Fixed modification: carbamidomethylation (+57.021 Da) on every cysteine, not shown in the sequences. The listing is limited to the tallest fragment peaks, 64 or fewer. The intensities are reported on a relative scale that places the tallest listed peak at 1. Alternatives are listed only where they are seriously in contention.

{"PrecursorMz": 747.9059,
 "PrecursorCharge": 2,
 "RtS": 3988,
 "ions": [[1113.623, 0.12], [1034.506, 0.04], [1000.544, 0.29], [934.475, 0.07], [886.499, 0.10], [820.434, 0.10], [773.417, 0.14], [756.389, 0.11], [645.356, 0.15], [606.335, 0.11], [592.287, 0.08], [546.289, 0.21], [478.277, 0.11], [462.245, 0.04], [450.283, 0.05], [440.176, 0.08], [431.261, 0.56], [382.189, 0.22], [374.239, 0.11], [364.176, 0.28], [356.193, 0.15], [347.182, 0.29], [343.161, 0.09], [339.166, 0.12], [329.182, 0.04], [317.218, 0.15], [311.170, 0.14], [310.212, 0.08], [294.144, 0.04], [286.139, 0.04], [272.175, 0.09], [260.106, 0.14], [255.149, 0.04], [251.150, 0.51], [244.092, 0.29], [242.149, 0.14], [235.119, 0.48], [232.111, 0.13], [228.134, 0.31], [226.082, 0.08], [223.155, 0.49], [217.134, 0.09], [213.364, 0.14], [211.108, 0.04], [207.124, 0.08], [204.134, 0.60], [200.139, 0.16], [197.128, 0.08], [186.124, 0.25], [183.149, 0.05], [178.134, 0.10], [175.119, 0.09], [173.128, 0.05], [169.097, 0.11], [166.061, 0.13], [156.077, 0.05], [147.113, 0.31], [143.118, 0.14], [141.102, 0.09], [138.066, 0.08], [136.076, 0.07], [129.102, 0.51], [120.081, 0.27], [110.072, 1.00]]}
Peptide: FPHLNIQVDGGLGK - 99%
PTMs: none
Elemental formula: C68H107N19O19
Monoisotopic mass: 1493.7991 Da
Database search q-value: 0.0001
Source protein: Ribulose-phosphate 3-epimerase (RPE1, P46969)
Residues: 177-190
Organism: Saccharomyces cerevisiae
Measured neutral mass: 1493.797 Da
Ions assigned:
immonium H	110.072
immonium F	120.081
y1-H2O	129.102
y1	147.113
y2-H2O	186.124
LN-CO internal	200.139
y2	204.134
PH-CO internal	207.124
a2	217.134
HL-CO internal	223.155
LN internal	228.134
PH internal	235.119
IQ internal	242.149
HL internal	251.150
y3	317.218
QVD internal	343.161
NIQ internal	356.193
b3-H2O	364.176
y4	374.239
b3	382.189
y5	431.261
PHLN internal	462.245
HLNI internal	478.277
y6	546.289
b5-NH3	592.287
y7	645.356
y8-NH3	756.389
y8	773.417
y9	886.499
y10	1000.544
y11	1113.623

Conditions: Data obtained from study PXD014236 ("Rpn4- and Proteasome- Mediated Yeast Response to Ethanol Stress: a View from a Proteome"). The sample was obtained from Saccharomyces cerevisiae. Recorded for this sample: medium: YPD. The sample was digested using trypsin. The instrument was Q Exactive HF.